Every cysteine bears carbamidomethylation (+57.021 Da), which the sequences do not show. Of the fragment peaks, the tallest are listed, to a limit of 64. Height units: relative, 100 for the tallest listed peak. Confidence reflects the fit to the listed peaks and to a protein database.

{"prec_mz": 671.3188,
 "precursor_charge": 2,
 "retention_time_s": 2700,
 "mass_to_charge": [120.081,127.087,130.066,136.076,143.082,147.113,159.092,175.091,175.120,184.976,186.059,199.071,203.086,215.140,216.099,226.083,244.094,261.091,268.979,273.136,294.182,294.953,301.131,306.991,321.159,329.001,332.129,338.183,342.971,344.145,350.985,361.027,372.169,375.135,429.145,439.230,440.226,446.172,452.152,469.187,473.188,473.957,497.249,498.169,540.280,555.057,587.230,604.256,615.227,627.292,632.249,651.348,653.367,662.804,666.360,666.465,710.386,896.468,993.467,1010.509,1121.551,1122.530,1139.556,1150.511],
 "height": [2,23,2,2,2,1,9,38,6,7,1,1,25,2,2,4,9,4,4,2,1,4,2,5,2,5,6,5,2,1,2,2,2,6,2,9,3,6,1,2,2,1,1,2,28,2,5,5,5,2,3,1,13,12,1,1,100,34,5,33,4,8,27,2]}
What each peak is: y1 +R (175.120) | y2 +Y (338.183) | y3 +T (439.230) | y4 +T (540.280) | y5 +L (653.367) | y6 +G (710.386) | y7 +W (896.468) | y8 +N (1010.509) | y9 +E (1139.556) | b2 +AM (203.086) | b3 +E (332.129) | b4 +N (446.172) | b5 +W (632.249) | y2-NH3 (321.159) | y7-NH3++ (440.226) | y8-NH3++ (497.249) | y9-H2O (1121.551) | y9-NH3 (1122.530) | y10-NH3++ (627.292) | b4-NH3 (429.145) | b5-NH3 (615.227) | a2 (175.091) | a5 (604.256) | precursor-NH3++ (662.804) | internal-LT (215.140) | internal-EN-CO (216.099) | internal-EN-H2O (226.083) | internal-EN (244.094) | internal-ME (261.091) | internal-NW-CO (273.136) | internal-NW (301.131) | internal-MEN (375.135) | Y immonium (136.076) | W immonium (159.092)
Best candidate: AMENWGLTTYR
P(correct): 99%
Mods: none | Precursor mass error: +3.5 ppm | From protein: Endoplasmic reticulum aminopeptidase 1 (ERAP1, Q9NZ08) | Position in protein: 318-328 | Species: Homo sapiens | Stretches of unproven order: A1-M2

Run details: Species sampled: Homo sapiens. Ion dissociation was performed by HCD.